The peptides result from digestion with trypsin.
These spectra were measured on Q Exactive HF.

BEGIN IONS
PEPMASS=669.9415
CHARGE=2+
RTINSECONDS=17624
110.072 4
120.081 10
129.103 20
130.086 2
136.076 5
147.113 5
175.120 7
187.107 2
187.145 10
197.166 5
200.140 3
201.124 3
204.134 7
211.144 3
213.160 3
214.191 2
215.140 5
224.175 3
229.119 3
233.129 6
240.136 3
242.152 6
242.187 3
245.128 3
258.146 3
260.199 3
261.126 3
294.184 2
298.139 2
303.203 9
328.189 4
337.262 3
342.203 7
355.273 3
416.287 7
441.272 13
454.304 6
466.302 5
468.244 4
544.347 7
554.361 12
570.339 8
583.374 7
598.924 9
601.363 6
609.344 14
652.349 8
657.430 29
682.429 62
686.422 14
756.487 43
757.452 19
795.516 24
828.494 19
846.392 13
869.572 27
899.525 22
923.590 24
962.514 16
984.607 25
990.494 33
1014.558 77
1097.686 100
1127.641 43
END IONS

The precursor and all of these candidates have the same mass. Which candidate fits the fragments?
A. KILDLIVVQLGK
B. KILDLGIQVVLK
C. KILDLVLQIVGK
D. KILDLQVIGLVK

(C)

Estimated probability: 99%
Peak assignments: y1 = 147.113; y2 = 204.134; y3 = 303.203; y4 = 416.287; y5 = 544.347; y6 = 657.430; y7 = 756.487; y8 = 869.572; y9 = 984.607; y10 = 1097.686; b2 = 242.187; b3 = 355.273; b5 = 583.374; b8 = 923.590; y1-H2O = 129.103; y1-NH3 = 130.086; y2-NH3 = 187.107; b2-H2O = 224.175; b3-H2O = 337.262; a2 = 214.191; int. DLV = 328.189; int. ILD = 342.203; int. LDLV = 441.272; int. LVLQ = 454.304